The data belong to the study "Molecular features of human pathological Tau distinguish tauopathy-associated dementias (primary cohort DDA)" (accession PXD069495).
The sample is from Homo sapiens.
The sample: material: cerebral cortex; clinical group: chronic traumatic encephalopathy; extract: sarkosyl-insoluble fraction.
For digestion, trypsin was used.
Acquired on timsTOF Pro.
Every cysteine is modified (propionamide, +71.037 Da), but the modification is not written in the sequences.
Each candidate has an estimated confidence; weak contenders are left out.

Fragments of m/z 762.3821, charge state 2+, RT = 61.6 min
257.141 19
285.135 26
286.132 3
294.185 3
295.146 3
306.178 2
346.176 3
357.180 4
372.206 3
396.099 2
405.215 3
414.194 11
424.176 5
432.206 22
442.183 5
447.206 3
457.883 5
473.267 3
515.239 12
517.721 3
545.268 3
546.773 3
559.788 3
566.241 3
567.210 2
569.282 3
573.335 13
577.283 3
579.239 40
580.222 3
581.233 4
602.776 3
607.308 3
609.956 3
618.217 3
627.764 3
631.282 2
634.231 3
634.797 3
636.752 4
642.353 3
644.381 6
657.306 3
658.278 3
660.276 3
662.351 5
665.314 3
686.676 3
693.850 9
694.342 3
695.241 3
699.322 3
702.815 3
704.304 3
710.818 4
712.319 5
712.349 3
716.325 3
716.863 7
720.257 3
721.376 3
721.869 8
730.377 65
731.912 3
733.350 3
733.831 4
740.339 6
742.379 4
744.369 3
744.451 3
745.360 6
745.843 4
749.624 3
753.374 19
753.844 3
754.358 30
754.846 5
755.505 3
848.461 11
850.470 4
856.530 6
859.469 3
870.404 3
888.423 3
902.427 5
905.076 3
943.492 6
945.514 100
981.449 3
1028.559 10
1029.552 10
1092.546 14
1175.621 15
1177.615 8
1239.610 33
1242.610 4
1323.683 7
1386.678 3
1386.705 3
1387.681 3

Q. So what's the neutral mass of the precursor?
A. 1522.750 Da; that is (m/z − 1.00728) times 2.

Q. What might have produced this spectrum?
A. HFFM[+15.9949]PGFAPLTSR
Est. probability: 0.99

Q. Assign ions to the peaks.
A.
945.51,y9
730.38,precursor-CH4SO++
579.24,b4
1239.61,y11
285.14,b2
432.21,b3
753.37,precursor-H2O++
257.14,a2
1175.62,y11-CH4SO
1092.55,y10
573.34,y5
515.24,b4-CH4SO
414.19,b3-H2O
848.46,y8
1028.56,y10-CH4SO
693.85,y12++
644.38,y6
295.15,internal FF
346.18,y3-NH3
546.77,y10++
1387.68,y12 13C
1386.68,y12
658.28,b5-H2O
473.27,y9++

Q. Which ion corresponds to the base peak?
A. m/z 945.514 is y9: the last 9 residues (PGFAPLTSR), charge 1+.